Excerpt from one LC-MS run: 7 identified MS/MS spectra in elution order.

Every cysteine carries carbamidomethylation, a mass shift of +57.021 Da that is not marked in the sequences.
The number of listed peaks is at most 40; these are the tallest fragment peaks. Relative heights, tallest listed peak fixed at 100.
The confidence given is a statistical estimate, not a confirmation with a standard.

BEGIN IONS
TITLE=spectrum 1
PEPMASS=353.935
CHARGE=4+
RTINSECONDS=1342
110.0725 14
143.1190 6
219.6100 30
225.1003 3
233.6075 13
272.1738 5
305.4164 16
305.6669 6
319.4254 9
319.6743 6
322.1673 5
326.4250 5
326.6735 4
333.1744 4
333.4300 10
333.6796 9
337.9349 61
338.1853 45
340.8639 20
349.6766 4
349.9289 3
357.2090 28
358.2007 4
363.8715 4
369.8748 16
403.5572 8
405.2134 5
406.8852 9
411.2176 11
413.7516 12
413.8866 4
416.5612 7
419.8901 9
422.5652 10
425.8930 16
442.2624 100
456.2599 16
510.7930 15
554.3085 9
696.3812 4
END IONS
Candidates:
1. M(+15.99)GTSHGITRPSPR, very strong
PTMs: oxidation on M1; Chemical formula: C57H97N21O19S; Bonds covered: 9 of 12; Taxon: Homo sapiens; Order not fixed by the main ion series: T8-R9, P10-S11, P12-R13
Fragment matches: 272.1738 [y_2]; 456.2599 [y_4]; 357.2090 [y_6²⁺]; 413.7516 [y_7²⁺]; 442.2624 [y_8²⁺]; 510.7930 [y_9²⁺]; 340.8639 [y_9³⁺]; 554.3085 [y_10²⁺]; 369.8748 [y_10³⁺]; 403.5572 [y_11³⁺]; 422.5652 [y_12³⁺]; 696.3812 [y_6-NH3]; 337.9349 [precursor-CH4SO⁴⁺]; 349.6766 [precursor-NH3⁴⁺]; 225.1003 [internal-SH]; 110.0725 [Imm-H]; 338.1853 [precursor-CH4SO⁴⁺+i]; 349.9289 [precursor-NH3⁴⁺+i]

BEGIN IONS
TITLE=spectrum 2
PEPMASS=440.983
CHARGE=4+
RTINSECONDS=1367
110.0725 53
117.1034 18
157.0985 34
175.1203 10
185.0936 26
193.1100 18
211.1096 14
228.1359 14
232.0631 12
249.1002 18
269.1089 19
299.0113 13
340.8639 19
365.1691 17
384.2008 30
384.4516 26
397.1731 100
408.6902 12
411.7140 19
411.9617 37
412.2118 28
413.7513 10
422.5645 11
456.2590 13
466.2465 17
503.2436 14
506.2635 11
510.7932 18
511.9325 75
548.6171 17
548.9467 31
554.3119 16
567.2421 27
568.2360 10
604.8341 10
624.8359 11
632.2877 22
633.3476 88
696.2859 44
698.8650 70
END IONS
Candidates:
1. VQHMGTSHGITRPSPR, very strong
PTMs: none; Chemical formula: C73H121N27O22S; Bonds covered: 9 of 15; Taxon: Homo sapiens; Order not fixed by the main ion series: V1-Q2, H8-G9, I10-R12, P13-P15
Fragment matches: 175.1203 [y_1]; 456.2590 [y_4]; 413.7513 [y_7²⁺]; 510.7932 [y_9²⁺]; 340.8639 [y_9³⁺]; 554.3119 [y_10²⁺]; 604.8341 [y_11²⁺]; 633.3476 [y_12²⁺]; 422.5645 [y_12³⁺]; 698.8650 [y_13²⁺]; 466.2465 [y_13³⁺]; 511.9325 [y_14³⁺]; 384.2008 [y_14⁴⁺]; 228.1359 [b_2]; 624.8359 [y_12-NH3²⁺]; 211.1096 [b_2-NH3]; 157.0985 [internal-PS-CO]; 185.0936 [internal-PS]; 269.1089 [internal-HM]; 110.0725 [Imm-H]; 384.4516 [y_14⁴⁺+i]

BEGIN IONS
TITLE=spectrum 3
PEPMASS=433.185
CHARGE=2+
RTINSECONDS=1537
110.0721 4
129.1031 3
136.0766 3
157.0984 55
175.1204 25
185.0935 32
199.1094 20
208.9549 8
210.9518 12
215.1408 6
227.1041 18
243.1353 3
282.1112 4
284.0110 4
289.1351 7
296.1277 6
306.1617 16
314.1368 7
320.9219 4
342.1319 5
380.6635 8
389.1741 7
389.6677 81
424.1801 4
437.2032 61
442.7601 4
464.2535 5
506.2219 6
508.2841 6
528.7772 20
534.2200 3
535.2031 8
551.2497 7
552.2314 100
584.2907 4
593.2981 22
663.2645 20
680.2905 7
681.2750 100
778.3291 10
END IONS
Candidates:
1. SPEN(+0.98)MMR, very strong
PTMs: deamidation on N4; Chemical formula: C33H56N10O13S2; Bonds covered: 6 of 6; Taxon: Homo sapiens; Order not fixed by the main ion series: none
Fragment matches: 175.1204 [y_1]; 306.1617 [y_2]; 437.2032 [y_3]; 552.2314 [y_4]; 681.2750 [y_5]; 778.3291 [y_6]; 389.6677 [y_6²⁺]; 185.0935 [b_2]; 314.1368 [b_3]; 289.1351 [y_2-NH3]; 534.2200 [y_4-H2O]; 535.2031 [y_4-NH3]; 663.2645 [y_5-H2O]; 380.6635 [y_6-H2O²⁺]; 296.1277 [b_3-H2O]; 157.0984 [a_2]; 424.1801 [precursor-H2O²⁺]; 199.1094 [internal-PE-CO]; 227.1041 [internal-PE]; 342.1319 [internal-PEN(+0.98)]

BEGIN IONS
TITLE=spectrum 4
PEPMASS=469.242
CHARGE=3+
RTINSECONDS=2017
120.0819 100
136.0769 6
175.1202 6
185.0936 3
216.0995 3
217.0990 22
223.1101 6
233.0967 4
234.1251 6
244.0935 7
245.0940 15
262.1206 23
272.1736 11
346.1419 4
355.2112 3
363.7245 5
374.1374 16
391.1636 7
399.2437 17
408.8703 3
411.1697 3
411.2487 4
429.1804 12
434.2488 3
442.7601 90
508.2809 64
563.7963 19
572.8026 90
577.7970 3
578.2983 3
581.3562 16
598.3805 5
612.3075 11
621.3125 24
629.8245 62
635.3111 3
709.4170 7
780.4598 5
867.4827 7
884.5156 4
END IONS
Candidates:
1. FNEMSAQGLRPR, very strong
PTMs: none; Chemical formula: C59H96N20O18S; Bonds covered: 9 of 11; Taxon: Homo sapiens; Order not fixed by the main ion series: G8-R10
Fragment matches: 175.1202 [y_1]; 272.1736 [y_2]; 598.3805 [y_5]; 363.7245 [y_6²⁺]; 399.2437 [y_7²⁺]; 884.5156 [y_8]; 442.7601 [y_8²⁺]; 508.2809 [y_9²⁺]; 572.8026 [y_10²⁺]; 629.8245 [y_11²⁺]; 262.1206 [b_2]; 391.1636 [b_3]; 411.2487 [y_3-NH3]; 581.3562 [y_5-NH3]; 709.4170 [y_6-NH3]; 355.2112 [y_6-NH3²⁺]; 780.4598 [y_7-NH3]; 867.4827 [y_8-NH3]; 434.2488 [y_8-NH3²⁺]; 563.7963 [y_10-H2O²⁺]; 621.3125 [y_11-NH3²⁺]; 245.0940 [b_2-NH3]; 374.1374 [b_3-NH3]; 234.1251 [a_2]; 216.0995 [internal-NE-CO]; 244.0935 [internal-NE]; 120.0819 [Imm-F]

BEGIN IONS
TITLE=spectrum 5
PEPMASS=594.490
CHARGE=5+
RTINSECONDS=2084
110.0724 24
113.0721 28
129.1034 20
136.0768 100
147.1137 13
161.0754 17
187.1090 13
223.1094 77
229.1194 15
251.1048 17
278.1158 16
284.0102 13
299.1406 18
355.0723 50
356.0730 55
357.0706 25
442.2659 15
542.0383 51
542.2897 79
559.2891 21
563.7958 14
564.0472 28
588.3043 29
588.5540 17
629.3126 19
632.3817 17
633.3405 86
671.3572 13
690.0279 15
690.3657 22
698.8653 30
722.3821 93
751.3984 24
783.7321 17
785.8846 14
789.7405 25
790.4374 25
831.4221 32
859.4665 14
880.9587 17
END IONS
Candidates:
1. (+42.01)-M(+15.99)SYYNSPGLHVQHMGTSHGITRPSPR, strong
PTMs: acetylation on the N-terminus and oxidation on M1; Chemical formula: C127H194N40O39S2; Bonds covered: 8 of 25; Taxon: Homo sapiens; Order not fixed by the main ion series: M1-N5, G8-H10, Q12-H13, G15-H18, G19-R26
Fragment matches: 442.2659 [y_8²⁺]; 633.3405 [y_12²⁺]; 698.8653 [y_13²⁺]; 831.4221 [y_15²⁺]; 880.9587 [y_16²⁺]; 690.0279 [y_19³⁺]; 722.3821 [y_20³⁺]; 751.3984 [y_21³⁺]; 110.0724 [Imm-H]; 136.0768 [Imm-Y]; 690.3657 [y_19³⁺+i]

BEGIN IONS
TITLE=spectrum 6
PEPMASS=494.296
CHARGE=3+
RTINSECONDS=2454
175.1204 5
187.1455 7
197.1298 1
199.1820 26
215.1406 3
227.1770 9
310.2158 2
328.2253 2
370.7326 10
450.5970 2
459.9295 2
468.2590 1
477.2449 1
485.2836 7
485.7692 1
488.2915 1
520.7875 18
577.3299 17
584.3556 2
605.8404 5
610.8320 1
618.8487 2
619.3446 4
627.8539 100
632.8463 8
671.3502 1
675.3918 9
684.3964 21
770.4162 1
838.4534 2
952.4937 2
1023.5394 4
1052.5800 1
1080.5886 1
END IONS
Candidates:
1. LLTLANDRVPNVR, very strong
PTMs: none; Chemical formula: C64H113N21O19; Bonds covered: 8 of 12; Taxon: Homo sapiens; Order not fixed by the main ion series: A5-D7, P10-V12
Fragment matches: 175.1204 [y_1]; 485.2836 [y_4]; 584.3556 [y_5]; 370.7326 [y_6²⁺]; 520.7875 [y_9²⁺]; 577.3299 [y_10²⁺]; 627.8539 [y_11²⁺]; 684.3964 [y_12²⁺]; 227.1770 [b_2]; 328.2253 [b_3]; 468.2590 [y_4-NH3]; 838.4534 [y_7-NH3]; 1023.5394 [y_9-NH3]; 618.8487 [y_11-H2O²⁺]; 619.3446 [y_11-NH3²⁺]; 675.3918 [y_12-H2O²⁺]; 310.2158 [b_3-H2O]; 199.1820 [a_2]; 488.2915 [precursor-H2O³⁺]; 187.1455 [internal-LT-CO]; 197.1298 [internal-VP]; 215.1406 [internal-LT]

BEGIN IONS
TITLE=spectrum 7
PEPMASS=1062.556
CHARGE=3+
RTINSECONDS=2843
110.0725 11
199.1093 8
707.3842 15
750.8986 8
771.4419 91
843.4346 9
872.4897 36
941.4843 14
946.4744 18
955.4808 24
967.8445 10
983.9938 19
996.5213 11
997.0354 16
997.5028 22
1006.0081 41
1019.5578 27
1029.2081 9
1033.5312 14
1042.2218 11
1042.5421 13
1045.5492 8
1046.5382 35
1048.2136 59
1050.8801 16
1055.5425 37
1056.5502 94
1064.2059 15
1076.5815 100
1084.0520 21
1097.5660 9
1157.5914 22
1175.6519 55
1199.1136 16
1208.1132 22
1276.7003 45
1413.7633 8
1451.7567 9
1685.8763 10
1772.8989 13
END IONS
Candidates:
1. TPSPSSSRPISPGLSYASHTVGFTPPTSLTR, strong
PTMs: none; Chemical formula: C140H221N39O46; Bonds covered: 12 of 30; Taxon: Homo sapiens; Order not fixed by the main ion series: T1-P2, S3-S11, G13-S15, Y16-A17, P25-R31
Fragment matches: 771.4419 [y_7]; 872.4897 [y_8]; 1019.5578 [y_9]; 1076.5815 [y_10]; 1175.6519 [y_11]; 1276.7003 [y_12]; 1413.7633 [y_13]; 707.3842 [y_13²⁺]; 750.8986 [y_14²⁺]; 996.5213 [y_19²⁺]; 199.1093 [b_2]; 1097.5660 [b_11]; 1451.7567 [b_15]; 1685.8763 [b_17]; 843.4346 [b_17²⁺]; 1772.8989 [b_18]; 955.4808 [b_19²⁺]; 1006.0081 [b_20²⁺]; 1055.5425 [b_21²⁺]; 1084.0520 [b_22²⁺]; 1157.5914 [b_23²⁺]; 1208.1132 [b_24²⁺]; 946.4744 [b_19-H2O²⁺]; 997.5028 [b_20-NH3²⁺]; 1046.5382 [b_21-H2O²⁺]; 1199.1136 [b_24-H2O²⁺]; 1056.5502 [precursor-H2O³⁺]; 110.0725 [Imm-H]

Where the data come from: Sample: Homo sapiens. Fragmentation type: HCD.